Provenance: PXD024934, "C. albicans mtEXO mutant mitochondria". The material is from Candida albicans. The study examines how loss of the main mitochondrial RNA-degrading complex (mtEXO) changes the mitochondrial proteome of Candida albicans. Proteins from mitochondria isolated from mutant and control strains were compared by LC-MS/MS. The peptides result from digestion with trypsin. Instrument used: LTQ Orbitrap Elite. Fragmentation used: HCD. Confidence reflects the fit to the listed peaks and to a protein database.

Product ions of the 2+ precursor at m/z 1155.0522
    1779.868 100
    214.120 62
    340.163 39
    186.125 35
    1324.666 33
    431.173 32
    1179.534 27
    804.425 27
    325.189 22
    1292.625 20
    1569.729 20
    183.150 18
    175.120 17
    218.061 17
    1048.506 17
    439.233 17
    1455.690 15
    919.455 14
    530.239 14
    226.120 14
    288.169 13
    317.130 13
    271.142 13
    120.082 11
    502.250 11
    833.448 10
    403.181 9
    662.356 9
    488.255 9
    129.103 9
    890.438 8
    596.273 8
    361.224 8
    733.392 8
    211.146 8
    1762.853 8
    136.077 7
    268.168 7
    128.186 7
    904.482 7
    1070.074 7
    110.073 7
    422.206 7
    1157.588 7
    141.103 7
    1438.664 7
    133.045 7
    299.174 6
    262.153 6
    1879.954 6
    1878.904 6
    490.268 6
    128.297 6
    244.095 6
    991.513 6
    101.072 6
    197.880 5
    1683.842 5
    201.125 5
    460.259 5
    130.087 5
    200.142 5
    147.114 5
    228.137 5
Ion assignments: 175.120 y1 +R; 262.153 y2 +S; 361.224 y3 +V; 490.268 y4 +E; 662.356 y6 +TA; 733.392 y7 +A; 804.425 y8 +A; 919.455 y9 +D; 1048.506 y10 +E; 1179.534 y11 +M; 1292.625 y12 +L; 1455.690 y13 +Y; 1569.729 y14 +N; 1779.868 y16 +PI; 890.438 y16^2; 214.120 b2 +NV; 271.142 b3 +G; 431.173 b4 +C(cam); 530.239 b5 +V; 1438.664 y13-17; 1762.853 y16-17; 186.125 a2; 403.181 a4; 502.250 a5; 183.150 int. PI-28; 200.142 int. IN-28; 211.146 int. PI; 218.061 int. GC(cam); 228.137 int. IN; 317.130 int. VGC(cam); 325.189 int. PIN; 488.255 int. PINY; 133.045 immonium C(cam); 136.077 immonium Y
Putative peptide: NVGC(cam)VPINYLMEDAATAEVSR
How sure: 99%
Elemental formula: C97H157N27O34S2 | Cleavages seen: 17 of 20 | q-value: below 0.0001 | Source protein: Malate synthase (MLS1, Q5APD2) | Location: 446-466 | Protein's organism: Candida albicans | Measured neutral mass: 2308.090 Da | Order taken from the database: N1-V2, P6-I7, T16-A17